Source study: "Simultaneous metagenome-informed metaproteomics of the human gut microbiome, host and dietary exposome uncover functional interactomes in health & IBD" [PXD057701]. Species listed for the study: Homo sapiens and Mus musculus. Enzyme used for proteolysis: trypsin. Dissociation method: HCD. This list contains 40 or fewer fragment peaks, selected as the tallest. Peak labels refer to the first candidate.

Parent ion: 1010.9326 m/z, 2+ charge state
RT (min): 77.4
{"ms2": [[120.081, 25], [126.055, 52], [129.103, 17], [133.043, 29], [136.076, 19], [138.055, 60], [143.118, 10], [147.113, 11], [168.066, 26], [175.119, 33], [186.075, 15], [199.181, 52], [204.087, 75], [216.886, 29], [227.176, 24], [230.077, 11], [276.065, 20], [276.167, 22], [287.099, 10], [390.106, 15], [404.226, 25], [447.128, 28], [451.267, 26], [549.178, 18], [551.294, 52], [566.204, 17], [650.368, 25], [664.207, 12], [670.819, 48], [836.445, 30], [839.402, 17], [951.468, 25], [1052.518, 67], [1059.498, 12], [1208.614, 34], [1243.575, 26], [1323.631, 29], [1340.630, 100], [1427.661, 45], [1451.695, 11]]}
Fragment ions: 175.119 (y(1)), 451.267 (y(3)), 839.402 (y(6)), 1059.498 (y(8)), 1243.575 (y(10)), 1340.630 (y(11)), 670.819 (y(11) 2+), 1427.661 (y(12)), 276.065 (b(2)), 390.106 (b(3)), 447.128 (b(4)), 664.207 (b(6)-NH3), 133.043 (a(1)), 287.099 (int DNG), 120.081 (F immonium), 136.076 (Y immonium)
Best match: C[Carbamidomethyl]DNGFSPPSGYSWDYLR
ID confidence: 99%
Molecular formula: C90H121N23O29S
Error: +4.2 ppm
Share of listed intensity explained: 39%
Cleavages seen: 10 of 16
Order taken from the database: C1-D2, P8-S9, G10-Y11, S12-D14, Y15-L16